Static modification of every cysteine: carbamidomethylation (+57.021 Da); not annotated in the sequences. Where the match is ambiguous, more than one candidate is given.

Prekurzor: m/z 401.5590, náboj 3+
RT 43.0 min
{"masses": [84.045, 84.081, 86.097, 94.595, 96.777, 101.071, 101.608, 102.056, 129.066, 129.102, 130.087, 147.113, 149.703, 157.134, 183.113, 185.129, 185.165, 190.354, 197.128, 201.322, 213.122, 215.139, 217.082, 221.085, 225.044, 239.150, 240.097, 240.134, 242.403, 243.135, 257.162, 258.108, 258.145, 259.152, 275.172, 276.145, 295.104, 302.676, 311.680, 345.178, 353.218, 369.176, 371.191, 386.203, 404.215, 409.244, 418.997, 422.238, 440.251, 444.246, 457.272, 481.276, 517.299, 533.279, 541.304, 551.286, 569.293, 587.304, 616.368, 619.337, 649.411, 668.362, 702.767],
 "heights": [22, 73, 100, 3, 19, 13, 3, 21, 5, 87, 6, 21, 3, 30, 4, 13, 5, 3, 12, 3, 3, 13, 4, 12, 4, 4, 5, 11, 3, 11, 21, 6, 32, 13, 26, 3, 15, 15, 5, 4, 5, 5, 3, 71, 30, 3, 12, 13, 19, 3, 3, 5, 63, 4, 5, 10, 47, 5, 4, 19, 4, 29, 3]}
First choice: ELKSEVLEQK - confident
Modified residues: none | Chemical formula: C52H91N13O19 | Calculated mass: 1201.6554 Da | Precursor error: -0.2 ppm | Explained intensity: 74% | Cleavages seen: 6 of 9 | Protein: Foldase protein PrsA (prsA, P24327) | Position in protein: 235-244 | Observed mass: 1201.655 Da | Residues the ladder does not order: E1-L2, K3-E5
Labelled peaks: 84.045 [imm. E-H2O] | 84.081 [imm. K-NH3] | 86.097 [imm. L/I] | 101.071 [imm. Q] | 102.056 [a1] | 129.102 [y1-H2O] | 130.087 [y1-NH3] | 147.113 [y1] | 215.139 [a2] | 217.082 [int. SE] | 240.097 [int. EQ-H2O] | 243.135 [b2] | 257.162 [y2-H2O] | 258.108 [int. EQ] | 258.145 [y2-NH3] | 259.152 [y4^2] | 275.172 [y2] | 345.178 [int. KSE] | 353.218 [b3-H2O] | 371.191 [int. LEQ] | 386.203 [y3-H2O] | 404.215 [y3] | 440.251 [b4-H2O] | 444.246 [int. KSEV] | 517.299 [y4] | 569.293 [b5-H2O] | 587.304 [b5] | 616.368 [y5] | 668.362 [b6-H2O]

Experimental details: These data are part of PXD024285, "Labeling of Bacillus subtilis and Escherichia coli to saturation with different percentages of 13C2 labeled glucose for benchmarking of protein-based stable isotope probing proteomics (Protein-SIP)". The study's record names Escherichia coli and Bacillus subtilis subsp. subtilis 6051-HGW. Digestion: trypsin. Mass spectrometer Q Exactive Plus, fragmentation HCD.